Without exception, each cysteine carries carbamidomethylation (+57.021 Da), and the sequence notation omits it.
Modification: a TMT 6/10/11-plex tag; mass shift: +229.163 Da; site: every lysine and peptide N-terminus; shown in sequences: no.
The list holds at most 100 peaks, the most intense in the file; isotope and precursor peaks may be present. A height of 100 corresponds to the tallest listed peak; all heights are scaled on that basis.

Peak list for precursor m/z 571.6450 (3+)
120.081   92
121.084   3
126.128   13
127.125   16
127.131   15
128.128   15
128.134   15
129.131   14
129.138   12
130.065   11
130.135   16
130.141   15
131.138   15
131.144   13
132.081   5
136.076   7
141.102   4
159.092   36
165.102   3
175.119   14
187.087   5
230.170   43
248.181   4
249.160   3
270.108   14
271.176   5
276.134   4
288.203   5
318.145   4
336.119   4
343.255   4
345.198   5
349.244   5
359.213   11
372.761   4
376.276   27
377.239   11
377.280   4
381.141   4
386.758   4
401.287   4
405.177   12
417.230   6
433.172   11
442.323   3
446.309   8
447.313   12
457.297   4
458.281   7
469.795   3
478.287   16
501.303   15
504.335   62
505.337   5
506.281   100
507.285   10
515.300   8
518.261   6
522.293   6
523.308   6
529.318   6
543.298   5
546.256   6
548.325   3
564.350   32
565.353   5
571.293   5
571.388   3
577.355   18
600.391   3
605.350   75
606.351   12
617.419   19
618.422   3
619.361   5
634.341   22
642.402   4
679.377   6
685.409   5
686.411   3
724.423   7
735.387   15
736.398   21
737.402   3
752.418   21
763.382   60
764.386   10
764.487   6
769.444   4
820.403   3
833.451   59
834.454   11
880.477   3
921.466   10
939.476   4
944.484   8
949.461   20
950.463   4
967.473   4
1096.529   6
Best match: FEVFQPGDYIIR
ID confidence: 99%
Modifications: only the fixed ones; Formula: C79[13C]4H122N17[15N]O21; Share of listed intensity explained: 60%; Bond coverage: 11 of 11; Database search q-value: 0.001; Residues the ladder does not order: none
Assigned peaks: 120.081 immonium F; 121.084 immonium F+i; 126.128 tag reporter; 127.125 tag reporter; 127.131 tag reporter; 128.128 tag reporter; 128.134 tag reporter; 129.131 tag reporter; 129.138 tag reporter; 130.135 tag reporter; 130.141 tag reporter; 131.138 tag reporter; 131.144 tag reporter; 136.076 immonium Y; 175.119 y1; 230.170 whole tag; 270.108 internal PGD; 271.176 y2-NH3; 276.134 internal FQ; 288.203 y2; 336.119 internal GDY; 349.244 a1; 377.239 b1; 401.287 y3; 417.230 y7(2+); 433.172 internal PGDY; 478.287 a2; 506.281 b2; 507.285 b2+i; 546.256 internal PGDYI; 564.350 y4; 565.353 y4+i; 577.355 a3; 605.350 b3; 606.351 b3+i; 679.377 y5; 724.423 a4; 736.398 y6; 737.402 y6+i; 752.418 b4; 833.451 y7; 834.454 y7+i; 880.477 b5; 944.484 y8-NH3
Likely co-fragmented peptide: EFQEWFLGAK, charge 3, m/z 571.65; its peaks: 376.276 y1; 447.313 y2; 504.335 y3; 617.419 y4; 634.341 b3; 763.382 b4; 764.487 y5; 949.461 b5; 1096.529 b6

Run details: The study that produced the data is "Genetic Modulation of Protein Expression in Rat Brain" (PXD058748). Biological source: Rattus norvegicus. Sample conditions: material: whole brain. The proteins were cleaved with trypsin. MS instrument: Orbitrap Fusion | fragmentation: HCD.